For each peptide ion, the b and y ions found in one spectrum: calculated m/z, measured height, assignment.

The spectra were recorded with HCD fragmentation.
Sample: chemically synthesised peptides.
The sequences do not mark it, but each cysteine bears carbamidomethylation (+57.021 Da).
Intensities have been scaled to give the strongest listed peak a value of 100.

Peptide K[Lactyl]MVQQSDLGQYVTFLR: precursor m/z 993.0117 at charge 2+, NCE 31
(175.119,53) y1
(288.203,46) y2
(332.164,79) b2
(431.232,95) b3
(492.269,4) y8^2
(530.261,7) b9^2
(536.319,62) y4
(559.291,13) b4
(594.290,8) b10^2
(635.388,28) y5
(687.349,18) b5
(775.880,8) b13^2
(798.451,4) y6
(983.531,100) y8
(1096.615,96) y9
(1211.642,36) y10
(1298.674,34) y11
(1426.733,46) y12
(1554.791,26) y13

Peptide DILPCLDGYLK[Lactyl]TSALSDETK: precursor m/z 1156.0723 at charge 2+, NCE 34
(147.113,18) y1
(229.118,92) b2
(248.160,33) y2
(342.202,13) b3
(377.203,14) y3
(492.230,20) y4
(579.262,66) y5
(692.346,41) y6
(763.383,27) y7
(850.415,64) y8
(951.463,100) y9
(1151.579,87) y10
(1264.663,66) y11
(1427.726,15) y12
(1484.748,54) y13
(1599.775,37) y14
(1712.859,19) y15

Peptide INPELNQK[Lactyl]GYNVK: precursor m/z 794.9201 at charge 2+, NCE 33
(147.113,28) y1
(228.134,49) b2
(246.181,16) y2
(325.187,3) b3
(360.224,32) y3
(454.230,31) b4
(511.767,2) y8^2
(523.287,13) y4
(567.314,3) b5
(568.309,4) y9^2
(580.309,77) y5
(681.357,100) b6
(738.378,3) y12^2
(780.425,55) y6
(908.484,27) y7
(1022.527,91) y8
(1135.611,86) y9
(1264.653,31) y10
(1361.706,83) y11
(1475.749,2) y12

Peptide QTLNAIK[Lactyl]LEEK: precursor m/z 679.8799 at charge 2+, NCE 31
(147.113,64) y1
(230.114,56) b2
(276.155,47) y2
(343.198,17) b3
(405.198,32) y3
(416.245,4) y6^2
(457.241,2) b4
(508.785,4) y8^2
(518.282,64) y4
(528.278,8) b5
(542.306,5) b9^2
(615.851,1) y10^2
(641.362,6) b6
(718.398,100) y5
(831.482,78) y6
(902.519,54) y7
(1016.562,56) y8
(1083.604,1) b9
(1129.646,49) y9
(1212.647,3) b10
(1230.694,10) y10

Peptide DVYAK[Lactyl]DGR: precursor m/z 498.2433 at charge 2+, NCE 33
(175.119,85) y1
(215.103,23) b2
(232.140,39) y2
(274.145,5) y4^2
(309.664,4) y5^2
(347.167,14) y3
(378.166,3) b3
(391.196,10) y6^2
(547.283,40) y4
(618.321,76) y5
(781.384,100) y6

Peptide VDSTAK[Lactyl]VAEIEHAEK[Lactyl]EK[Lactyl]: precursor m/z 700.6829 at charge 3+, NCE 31
(110.071,32) y1^2
(215.103,100) b2
(219.134,11) y1
(302.135,23) b3
(339.171,12) y4^2
(443.219,17) y6^2
(507.741,2) y7^2
(548.293,10) y3
(564.283,11) y8^2
(628.804,20) y9^2
(664.322,75) y10^2
(674.336,4) b6
(676.838,4) b12^2
(677.335,13) y4
(713.857,38) y11^2
(748.372,31) y5
(773.404,2) b7
(813.915,51) y12^2
(844.441,12) b8
(849.433,58) y13^2
(885.431,30) y6
(899.957,23) y14^2
(941.457,7) b16^2
(943.473,32) y15^2
(1000.987,14) y16^2
(1014.474,25) y7
(1086.568,4) b10
(1127.558,14) y8
(1215.610,2) b11
(1256.600,18) y9
(1327.638,39) y10
(1426.706,25) y11
(1626.822,9) y12

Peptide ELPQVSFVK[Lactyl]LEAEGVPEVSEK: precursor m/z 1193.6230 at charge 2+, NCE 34
(147.113,7) y1
(243.134,4) b2
(276.155,4) y2
(363.187,26) y3
(462.256,15) y4
(468.245,4) b4
(567.314,4) b5
(591.298,3) y5
(654.346,2) b6
(688.351,100) y6
(787.420,4) y7
(844.441,13) y8
(900.483,3) b8
(973.484,5) y9
(1044.521,9) y10
(1100.599,3) b9
(1173.563,6) y11
(1286.647,8) y12
(1486.764,5) y13

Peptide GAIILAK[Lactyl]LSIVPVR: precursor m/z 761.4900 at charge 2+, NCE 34
(129.066,1) b2
(175.119,31) y1
(242.150,78) b3
(274.187,2) y2
(355.234,42) b4
(371.240,84) y3
(468.318,12) b5
(470.309,50) y4
(539.355,11) b6
(583.393,19) y5
(670.425,77) y6
(739.471,14) b7
(783.509,64) y7
(852.555,4) b8
(983.625,59) y8
(1054.662,100) y9
(1167.746,79) y10
(1280.830,19) y11

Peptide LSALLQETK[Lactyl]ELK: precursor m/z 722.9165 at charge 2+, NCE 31
(147.113,25) y1
(201.123,21) b2
(260.197,19) y2
(272.160,100) b3
(385.245,55) b4
(389.239,17) y3
(498.329,8) b5
(530.798,7) y8^2
(587.340,1) y9^2
(589.356,20) y4
(626.387,5) b6
(690.403,26) y5
(819.446,52) y6
(947.504,85) y7
(1060.589,68) y8
(1173.672,25) y9
(1244.710,25) y10
(1331.742,13) y11

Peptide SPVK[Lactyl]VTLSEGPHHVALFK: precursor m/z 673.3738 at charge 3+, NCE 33
(147.113,77) y1
(185.092,86) b2
(284.160,30) b3
(294.181,78) y2
(407.265,27) y3
(426.248,12) y7^2
(474.774,10) y8^2
(478.302,29) y4
(484.277,66) b4
(503.285,40) y9^2
(567.806,6) y10^2
(577.371,15) y5
(583.345,27) b5
(611.322,53) y11^2
(667.864,38) y12^2
(684.393,6) b6
(714.430,29) y6
(718.388,98) y13^2
(721.375,13) b13^2
(767.922,100) y14^2
(770.910,8) b14^2
(806.428,21) b15^2
(851.489,22) y7
(862.970,9) b16^2
(867.981,76) y15^2
(917.515,27) y16^2
(948.541,23) y8
(1005.563,49) y9
(1134.605,19) y10
(1221.637,55) y11
(1334.722,19) y12
(1435.769,35) y13
(1534.838,8) y14

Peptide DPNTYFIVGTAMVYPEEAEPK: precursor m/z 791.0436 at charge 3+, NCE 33
(147.113,15) y1
(187.108,2) y3^2
(213.087,5) b2
(244.166,46) y2
(327.130,6) b3
(373.208,6) y3
(400.195,17) y7^2
(428.178,11) b4
(444.245,13) y4
(481.727,7) y8^2
(573.288,11) y5
(591.241,10) b5
(702.330,11) y6
(738.309,34) b6
(799.383,100) y7
(851.393,52) b7
(950.462,19) b8
(962.447,75) y8
(1007.483,11) b9
(1061.515,27) y9
(1108.531,4) b10
(1192.555,19) y10
(1310.609,3) b12